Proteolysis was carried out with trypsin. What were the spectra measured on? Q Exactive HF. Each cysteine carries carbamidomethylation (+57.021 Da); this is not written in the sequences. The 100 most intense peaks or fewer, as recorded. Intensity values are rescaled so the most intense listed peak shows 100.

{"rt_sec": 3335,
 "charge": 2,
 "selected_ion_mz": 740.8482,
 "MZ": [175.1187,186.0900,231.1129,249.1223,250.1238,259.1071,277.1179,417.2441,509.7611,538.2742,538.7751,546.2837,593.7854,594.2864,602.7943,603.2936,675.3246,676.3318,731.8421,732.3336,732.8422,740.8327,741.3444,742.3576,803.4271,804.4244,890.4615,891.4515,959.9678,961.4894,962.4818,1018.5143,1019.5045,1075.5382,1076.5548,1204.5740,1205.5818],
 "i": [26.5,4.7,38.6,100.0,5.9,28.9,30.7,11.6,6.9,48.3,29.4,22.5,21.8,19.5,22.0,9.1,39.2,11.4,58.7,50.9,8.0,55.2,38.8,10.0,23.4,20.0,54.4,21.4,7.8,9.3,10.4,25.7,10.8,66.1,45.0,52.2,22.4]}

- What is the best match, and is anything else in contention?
    EFEGGASKEEIER [0.99]

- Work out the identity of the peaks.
  175.1187 y(1), 417.2441 y(3), 546.2837 y(4), 675.3246 y(5), 803.4271 y(6), 890.4615 y(7), 961.4894 y(8), 1018.5143 y(9), 509.7611 y(9)^2+, 1075.5382 y(10), 538.2742 y(10)^2+, 1204.5740 y(11), 602.7943 y(11)^2+, 277.1179 b(2), 593.7854 y(11)-H2O^2+, 259.1071 b(2)-H2O, 249.1223 a(2), 731.8421 precursor-H2O^2+, 732.3336 precursor-NH3^2+, 250.1238 a(2) isotope, 538.7751 y(10)^2+ isotope, 594.2864 y(11)-H2O^2+ isotope, 603.2936 y(11)^2+ isotope, 676.3318 y(5) isotope, 804.4244 y(6) isotope, 1205.5818 y(11) isotope

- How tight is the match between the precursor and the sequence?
  The expected m/z is 740.8494, making the error -1.6 ppm.

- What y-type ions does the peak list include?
  y1, y3, y4, y5, y6, y7, y8, y9, y10 and y11.